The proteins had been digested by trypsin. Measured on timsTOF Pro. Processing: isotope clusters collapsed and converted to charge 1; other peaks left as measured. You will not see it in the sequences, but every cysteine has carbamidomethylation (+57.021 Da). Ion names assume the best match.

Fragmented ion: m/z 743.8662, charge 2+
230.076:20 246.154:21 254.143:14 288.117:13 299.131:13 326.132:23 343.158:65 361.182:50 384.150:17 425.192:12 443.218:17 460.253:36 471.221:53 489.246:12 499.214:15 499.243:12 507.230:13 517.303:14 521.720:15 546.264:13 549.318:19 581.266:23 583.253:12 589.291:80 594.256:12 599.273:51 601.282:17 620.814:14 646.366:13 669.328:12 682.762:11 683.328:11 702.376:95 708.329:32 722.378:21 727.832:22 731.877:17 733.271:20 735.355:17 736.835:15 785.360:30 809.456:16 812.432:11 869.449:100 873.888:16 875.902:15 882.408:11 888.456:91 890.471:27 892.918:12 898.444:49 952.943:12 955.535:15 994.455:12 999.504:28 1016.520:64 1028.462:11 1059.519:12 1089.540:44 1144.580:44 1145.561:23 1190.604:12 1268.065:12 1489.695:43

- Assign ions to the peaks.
  246.154: y2 +AR
361.182: y3 +D
460.253: y4 +V
589.291: y5 +E
702.376: y6 +I
888.456: y7 +W
1016.520: y8 +Q
1144.580: y9 +Q
230.076: b2 +ND
343.158: b3 +L
471.221: b4 +Q
599.273: b5 +Q
785.360: b6 +W
898.444: b7 +I
443.218: y4-NH3
999.504: y8-NH3
620.814: y10-NH3++
326.132: b3-NH3
581.266: b5-H2O
735.355: precursor-NH3++

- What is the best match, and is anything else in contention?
  NDLQQWIEVDAR
Assignment confidence: 0.99

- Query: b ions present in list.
  b2, b3, b4, b5, b6 and b7.

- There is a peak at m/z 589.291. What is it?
  The peak at m/z 589.291 is y5: the last 5 residues (EVDAR), charge 1+.

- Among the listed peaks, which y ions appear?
  y2, y3, y4, y5, y6, y7, y8 and y9.